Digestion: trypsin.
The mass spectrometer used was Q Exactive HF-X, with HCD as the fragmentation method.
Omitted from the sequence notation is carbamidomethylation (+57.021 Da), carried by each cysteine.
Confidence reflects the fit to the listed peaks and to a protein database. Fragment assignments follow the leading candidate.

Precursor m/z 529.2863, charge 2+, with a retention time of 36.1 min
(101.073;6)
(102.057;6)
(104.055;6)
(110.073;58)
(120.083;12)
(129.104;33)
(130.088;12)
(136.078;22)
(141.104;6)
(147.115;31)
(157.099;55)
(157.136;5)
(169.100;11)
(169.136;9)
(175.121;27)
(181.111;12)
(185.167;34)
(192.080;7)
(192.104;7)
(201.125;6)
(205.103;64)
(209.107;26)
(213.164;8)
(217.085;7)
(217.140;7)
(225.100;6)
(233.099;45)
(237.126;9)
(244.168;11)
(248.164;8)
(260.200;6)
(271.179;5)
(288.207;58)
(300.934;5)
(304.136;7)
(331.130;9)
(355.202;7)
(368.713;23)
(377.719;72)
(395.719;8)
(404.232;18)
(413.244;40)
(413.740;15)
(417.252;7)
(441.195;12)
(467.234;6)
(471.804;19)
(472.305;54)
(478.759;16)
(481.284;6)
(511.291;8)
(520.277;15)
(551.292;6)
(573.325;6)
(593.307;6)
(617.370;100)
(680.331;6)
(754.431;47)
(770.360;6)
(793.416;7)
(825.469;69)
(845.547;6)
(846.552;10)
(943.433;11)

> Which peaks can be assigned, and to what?
175.121 = y1, 288.207 = y2, 417.252 = y3, 617.370 = y5, 754.431 = y6, 377.719 = y6++, 825.469 = y7, 478.759 = y8++, 233.099 = b2, 304.136 = b3, 441.195 = b4, 770.360 = b7, 271.179 = y2-NH3, 368.713 = y6-H2O++, 404.232 = y7-H2O++, 205.103 = a2, 520.277 = parent-H2O++, 181.111 = internal-AH-CO, 201.125 = internal-SL, 209.107 = internal-AH, 225.100 = internal-HS, 467.234 = internal-HSLE, 102.057 = Imm-E, 104.055 = Imm-M, 110.073 = Imm-H

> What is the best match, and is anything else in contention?
TMAHSLELR
Reliability: near certain, 99%

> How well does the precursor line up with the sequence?
m/z (calc) = 529.2766; error = +18.4 ppm.

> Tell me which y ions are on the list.
y1, y2, y3, y5, y6, y7 and y8.

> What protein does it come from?
asparagine synthase (glutamine-hydrolyzing) (asnB, A0AAW8RFJ6, Carnobacterium divergens), residues 490 to 498.